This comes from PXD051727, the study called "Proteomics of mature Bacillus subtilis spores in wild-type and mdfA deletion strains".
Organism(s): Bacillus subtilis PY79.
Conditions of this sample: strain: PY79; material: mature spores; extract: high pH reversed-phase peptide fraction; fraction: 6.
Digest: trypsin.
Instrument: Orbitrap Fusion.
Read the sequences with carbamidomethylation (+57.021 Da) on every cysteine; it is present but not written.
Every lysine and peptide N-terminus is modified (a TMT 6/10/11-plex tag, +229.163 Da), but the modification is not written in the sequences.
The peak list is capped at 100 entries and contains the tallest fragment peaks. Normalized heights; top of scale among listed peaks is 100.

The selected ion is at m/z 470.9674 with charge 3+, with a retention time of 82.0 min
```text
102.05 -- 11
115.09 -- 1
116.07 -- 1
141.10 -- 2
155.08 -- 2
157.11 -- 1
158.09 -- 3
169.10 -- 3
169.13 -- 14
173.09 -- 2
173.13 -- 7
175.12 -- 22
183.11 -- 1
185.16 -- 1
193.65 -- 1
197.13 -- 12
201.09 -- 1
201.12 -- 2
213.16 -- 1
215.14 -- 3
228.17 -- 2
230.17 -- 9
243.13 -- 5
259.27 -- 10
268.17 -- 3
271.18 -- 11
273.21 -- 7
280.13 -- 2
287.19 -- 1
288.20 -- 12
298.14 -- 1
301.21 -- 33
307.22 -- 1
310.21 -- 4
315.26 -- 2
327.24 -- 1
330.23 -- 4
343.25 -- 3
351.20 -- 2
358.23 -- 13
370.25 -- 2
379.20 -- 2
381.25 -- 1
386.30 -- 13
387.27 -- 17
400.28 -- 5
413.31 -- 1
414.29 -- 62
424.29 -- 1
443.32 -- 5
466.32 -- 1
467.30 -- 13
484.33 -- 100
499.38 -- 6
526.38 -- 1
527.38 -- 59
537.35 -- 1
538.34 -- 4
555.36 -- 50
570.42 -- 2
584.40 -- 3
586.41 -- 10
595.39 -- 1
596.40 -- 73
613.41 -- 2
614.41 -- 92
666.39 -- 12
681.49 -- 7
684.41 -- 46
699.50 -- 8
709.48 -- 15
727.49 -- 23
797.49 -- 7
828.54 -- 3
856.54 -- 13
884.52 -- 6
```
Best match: AILSLEAPVLR
Reliability: 0.99
Other possibilities: none
Theoretical neutral mass: 1409.8809 Da
Precursor mass error: -0.4 ppm
Explained intensity: 91%
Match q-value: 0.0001
Protein: Pyruvate dehydrogenase E1 component subunit beta (pdhB, P21882)
Residues: 281-291
Species: Bacillus subtilis
Residues whose order the peaks leave open: none
Peak assignments:
| m/z | ion |
|---|---|
| 484.33 | y4 |
| 614.41 | b4 |
| 596.40 | b4-H2O |
| 414.29 | b2 |
| 527.38 | b3 |
| 555.36 | y5 |
| 684.41 | y6 |
| 301.21 | b1 |
| 727.49 | b5 |
| 175.12 | y1 |
| 387.27 | y3 |
| 709.48 | b5-H2O |
| 169.13 | internal PV-CO |
| 386.30 | a2 |
| 856.54 | b6 |
| 467.30 | y4-NH3 |
| 666.39 | y6-H2O |
| 288.20 | y2 |
| 197.13 | internal PV |
| 271.18 | y2-NH3 |
| 102.05 | immonium E |
| 586.41 | a4 |
| 230.17 | whole tag |
| 699.50 | a5 |
| 173.13 | internal LS-CO |
| 797.49 | y7 |
| 273.21 | a1 |
| 499.38 | a3 |
| 884.52 | y8 |
| 243.13 | internal LE |
| 310.21 | internal PVL |
| 538.34 | y5-NH3 |
| 268.17 | internal APV |
| 158.09 | y1-NH3 |
| 169.10 | internal AP |
| 828.54 | a6 |
| 215.14 | internal LE-CO |
| 201.12 | internal LS |
| 370.25 | y3-NH3 |
| 141.10 | internal AP-CO |
| 173.09 | internal EA-CO |
| 280.13 | internal EAP-H2O |
| 466.32 | y4-H2O |
| 201.09 | internal EA |
| 185.16 | internal VL-CO |
| 381.25 | internal APVL |
| 213.16 | internal VL |
| 298.14 | internal EAP |
| 183.11 | internal LS-H2O |
| 157.11 | y1-H2O |